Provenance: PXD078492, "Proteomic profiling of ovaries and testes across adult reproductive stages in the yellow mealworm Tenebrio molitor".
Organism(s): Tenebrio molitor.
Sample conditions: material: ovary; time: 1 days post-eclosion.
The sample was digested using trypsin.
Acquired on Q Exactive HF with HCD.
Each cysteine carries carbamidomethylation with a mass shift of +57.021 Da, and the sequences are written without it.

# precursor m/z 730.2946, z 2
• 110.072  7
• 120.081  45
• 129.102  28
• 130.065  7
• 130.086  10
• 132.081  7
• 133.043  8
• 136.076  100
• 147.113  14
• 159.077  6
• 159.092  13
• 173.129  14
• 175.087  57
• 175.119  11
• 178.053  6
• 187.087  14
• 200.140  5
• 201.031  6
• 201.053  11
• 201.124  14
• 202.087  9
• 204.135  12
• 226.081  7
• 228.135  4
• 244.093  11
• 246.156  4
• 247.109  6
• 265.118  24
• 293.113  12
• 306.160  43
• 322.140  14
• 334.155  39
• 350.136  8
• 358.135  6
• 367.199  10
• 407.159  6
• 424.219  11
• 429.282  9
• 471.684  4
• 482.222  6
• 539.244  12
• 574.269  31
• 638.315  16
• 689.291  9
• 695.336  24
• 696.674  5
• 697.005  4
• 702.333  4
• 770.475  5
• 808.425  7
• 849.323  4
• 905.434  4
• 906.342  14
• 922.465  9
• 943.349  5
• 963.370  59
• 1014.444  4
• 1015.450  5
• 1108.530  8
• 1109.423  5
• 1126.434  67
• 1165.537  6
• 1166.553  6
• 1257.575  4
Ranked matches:
  FWYGGCDGNNNR (prob. 99%)
Intensity explained: 48%; Bonds covered: 8 of 11; Organism: Tenebrio molitor; Order taken from the database: F1-W2
Annotated peaks: [(136.076, "Y immonium"), (1126.434, "y(10)"), (963.370, "y(9)"), (120.081, "F immonium"), (306.160, "a(2)"), (334.155, "b(2)"), (574.269, "y(5)"), (906.342, "y(8)"), (159.092, "W immonium"), (175.119, "y(1)"), (689.291, "y(6)"), (133.043, "C(cam) immonium"), (943.349, "b(8)"), (849.323, "y(7)")]